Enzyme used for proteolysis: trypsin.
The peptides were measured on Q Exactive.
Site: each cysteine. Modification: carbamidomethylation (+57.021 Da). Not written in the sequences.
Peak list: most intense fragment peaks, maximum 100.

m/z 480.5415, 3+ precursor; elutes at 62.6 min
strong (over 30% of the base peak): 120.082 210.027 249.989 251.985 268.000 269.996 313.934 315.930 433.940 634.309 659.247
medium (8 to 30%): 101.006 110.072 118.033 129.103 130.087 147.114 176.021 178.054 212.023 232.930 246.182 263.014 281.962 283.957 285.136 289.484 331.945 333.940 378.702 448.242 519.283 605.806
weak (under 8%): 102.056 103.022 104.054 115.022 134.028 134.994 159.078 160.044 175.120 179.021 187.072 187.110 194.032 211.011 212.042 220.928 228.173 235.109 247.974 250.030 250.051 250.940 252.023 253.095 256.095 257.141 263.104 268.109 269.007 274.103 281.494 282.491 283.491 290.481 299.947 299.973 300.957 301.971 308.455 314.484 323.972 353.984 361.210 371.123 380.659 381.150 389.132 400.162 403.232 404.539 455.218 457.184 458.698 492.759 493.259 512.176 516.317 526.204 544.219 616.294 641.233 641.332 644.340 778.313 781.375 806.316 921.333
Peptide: FHDGSDFDASDVK, 99%
Elemental formula: C62H86N16O24
Theoretical neutral mass: 1438.6001 Da
Precursor mass error: +1.8 ppm
Cleavages seen: 11 of 12
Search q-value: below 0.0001
Residues the ladder does not order: F1-H2
Explained peaks: {"110.072": "imm H", "120.082": "imm F", "129.103": "y1-H2O", "130.087": "y1-NH3", "147.114": "y1", "228.173": "y2-H2O", "246.182": "y2", "256.095": "internal-DAS-H2O", "257.141": "a2", "274.103": "internal-DAS", "285.136": "b2", "361.210": "y3", "389.132": "internal-DASD", "400.162": "b3", "448.242": "y4", "457.184": "b4", "519.283": "y5", "526.204": "b5-H2O", "544.219": "b5", "616.294": "y6-H2O", "634.309": "y6", "641.233": "b6-H2O", "659.247": "b6", "781.375": "y7", "806.316": "b7", "921.333": "b8"}